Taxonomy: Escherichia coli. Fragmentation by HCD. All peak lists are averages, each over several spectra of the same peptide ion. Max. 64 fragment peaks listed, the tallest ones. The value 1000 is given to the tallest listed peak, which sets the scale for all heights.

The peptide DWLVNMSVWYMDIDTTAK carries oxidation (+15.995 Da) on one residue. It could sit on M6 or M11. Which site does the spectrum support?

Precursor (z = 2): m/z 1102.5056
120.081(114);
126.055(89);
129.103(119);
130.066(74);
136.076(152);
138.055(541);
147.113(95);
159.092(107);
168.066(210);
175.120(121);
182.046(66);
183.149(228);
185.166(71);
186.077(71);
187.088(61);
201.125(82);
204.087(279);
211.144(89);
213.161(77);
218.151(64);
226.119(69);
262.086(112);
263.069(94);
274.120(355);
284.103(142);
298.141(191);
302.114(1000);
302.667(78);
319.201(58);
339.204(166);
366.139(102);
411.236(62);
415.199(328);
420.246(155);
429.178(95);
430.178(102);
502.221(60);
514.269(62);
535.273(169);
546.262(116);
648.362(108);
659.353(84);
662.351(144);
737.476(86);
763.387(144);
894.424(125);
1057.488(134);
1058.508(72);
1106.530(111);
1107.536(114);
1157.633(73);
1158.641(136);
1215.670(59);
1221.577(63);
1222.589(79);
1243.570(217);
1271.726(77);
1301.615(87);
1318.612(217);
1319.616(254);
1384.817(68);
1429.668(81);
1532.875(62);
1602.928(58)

So it is M6: DWLVNM(+15.99)SVWYMDIDTTAK. M6, not M11, is consistent with y8 at 894.424, y9 at 1057.488 and y10 at 1243.570.

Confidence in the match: 99%
Peak labels: 129.103 [y1-H2O], 136.076 [imm(Y)], 147.113 [y1], 159.092 [imm(W)], 185.166 [internal LV-CO], 201.125 [y2-NH3], 213.161 [internal LV], 218.151 [y2], 262.086 [internal NM(+15.99)], 274.120 [a2], 284.103 [b2-H2O], 302.114 [b2], 319.201 [y3], 415.199 [b3], 420.246 [y4], 514.269 [b4], 535.273 [y5], 648.362 [y6], 763.387 [y7], 894.424 [y8], 1057.488 [y9], 1058.508 [y9+i], 1243.570 [y10], 1429.668 [y12]